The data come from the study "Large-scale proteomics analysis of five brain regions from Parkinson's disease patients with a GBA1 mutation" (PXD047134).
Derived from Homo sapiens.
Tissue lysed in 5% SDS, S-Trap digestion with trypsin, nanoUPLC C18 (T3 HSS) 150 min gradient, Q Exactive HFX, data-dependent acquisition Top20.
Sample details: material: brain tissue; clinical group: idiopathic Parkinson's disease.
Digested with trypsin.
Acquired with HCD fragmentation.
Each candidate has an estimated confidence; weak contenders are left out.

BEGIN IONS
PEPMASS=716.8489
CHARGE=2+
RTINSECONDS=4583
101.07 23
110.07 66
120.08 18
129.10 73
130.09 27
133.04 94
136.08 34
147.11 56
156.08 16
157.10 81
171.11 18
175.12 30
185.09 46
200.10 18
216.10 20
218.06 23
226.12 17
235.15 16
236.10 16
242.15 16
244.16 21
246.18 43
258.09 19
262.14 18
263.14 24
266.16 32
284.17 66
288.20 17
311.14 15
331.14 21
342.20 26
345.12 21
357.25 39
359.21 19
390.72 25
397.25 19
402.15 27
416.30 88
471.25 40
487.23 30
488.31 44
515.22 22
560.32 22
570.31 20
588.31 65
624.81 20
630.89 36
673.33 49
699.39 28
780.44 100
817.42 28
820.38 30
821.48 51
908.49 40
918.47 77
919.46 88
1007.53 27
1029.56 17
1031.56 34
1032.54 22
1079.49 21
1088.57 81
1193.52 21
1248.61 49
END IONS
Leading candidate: SPC(+57.02)GLTEQYLHK (0.99)
Modified residues: carbamidomethylation on C3; Intensity explained: 45%; Bond coverage: 10 of 11; Source protein: Microtubule-associated protein 1A (MAP1A, P78559); Residues: 1172-1183; Organism: Homo sapiens; Neutral mass: 1431.683 Da
Assignments: 133.04 [imm C(cam)] | 157.10 [a2] | 1088.57 [y9] | 918.47 [y7] | 129.10 [y1-H2O] | 110.07 [imm H] | 284.17 [y2] | 147.11 [y1] | 1248.61 [y10] | 673.33 [y11++] | 185.09 [b2] | 136.08 [imm Y] | 1031.56 [y8] | 266.16 [y2-H2O] | 817.42 [y6] | 402.15 [b4] | 130.09 [y1-NH3] | 101.07 [imm Q] | 560.32 [y4] | 331.14 [internal C(+57.02)GL] | 345.12 [b3] | 624.81 [y10++] | 397.25 [y3]
Probably co-isolated: AGLNC(+57.02)STENMPIK (2+, m/z 717.84): 242.15 [b3] | 357.25 [y3] | 919.46 [y8] | 1079.49 [y9] | 1193.52 [y10]